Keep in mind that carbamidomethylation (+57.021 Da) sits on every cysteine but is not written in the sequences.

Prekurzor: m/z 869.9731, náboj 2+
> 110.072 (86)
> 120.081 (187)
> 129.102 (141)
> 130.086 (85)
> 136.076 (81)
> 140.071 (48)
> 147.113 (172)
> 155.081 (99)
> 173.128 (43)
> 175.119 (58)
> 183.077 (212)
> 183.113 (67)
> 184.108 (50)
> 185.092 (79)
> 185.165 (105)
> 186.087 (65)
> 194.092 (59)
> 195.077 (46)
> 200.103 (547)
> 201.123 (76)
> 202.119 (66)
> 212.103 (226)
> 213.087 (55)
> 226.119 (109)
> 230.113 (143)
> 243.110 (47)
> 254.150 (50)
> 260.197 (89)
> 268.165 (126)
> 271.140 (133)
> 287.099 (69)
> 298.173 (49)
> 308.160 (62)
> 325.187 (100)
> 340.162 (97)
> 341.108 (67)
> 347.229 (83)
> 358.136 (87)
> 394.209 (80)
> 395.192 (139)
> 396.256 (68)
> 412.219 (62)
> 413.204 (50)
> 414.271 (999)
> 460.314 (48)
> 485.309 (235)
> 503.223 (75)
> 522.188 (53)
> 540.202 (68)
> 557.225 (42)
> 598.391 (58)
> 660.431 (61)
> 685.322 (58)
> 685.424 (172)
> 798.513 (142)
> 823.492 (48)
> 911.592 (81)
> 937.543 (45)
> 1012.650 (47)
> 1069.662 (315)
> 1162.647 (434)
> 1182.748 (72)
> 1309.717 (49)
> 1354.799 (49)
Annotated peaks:
1162.65 → y10
212.10 → b2-H2O
120.08 → immonium F
147.11 → y1
230.11 → b2
129.10 → y1-H2O
325.19 → b3-H2O
340.16 → internal-PQN
260.20 → y2
130.09 → y1-NH3
347.23 → y3
136.08 → immonium Y
503.22 → internal-PQNY
202.12 → a2
412.22 → b4-H2O
660.43 → y6
213.09 → b2-NH3
413.20 → b4-NH3
1309.72 → y11
823.49 → y7
460.31 → y4
937.54 → y8
Candidate sequences:
- QTISFPQNYSLLSLK 0.99
Chemical formula: C80H127N19O24
Calculated monoisotopic mass: 1737.9301 Da
Precursor mass error: +0.9 ppm
Intensity explained: 32%
Bonds covered: 10 of 14
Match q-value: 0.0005
Neutral mass: 1737.932 Da
Order not fixed by the main ion series: Q1-T2, I3-S4, P6-Q7, S10-L11

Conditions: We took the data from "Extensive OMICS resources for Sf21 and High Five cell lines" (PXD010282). Species listed for the study: Spodoptera frugiperda and Trichoplusia ni. Protein digestion was performed with trypsin. Note that fragments of known charge are reported as if singly charged.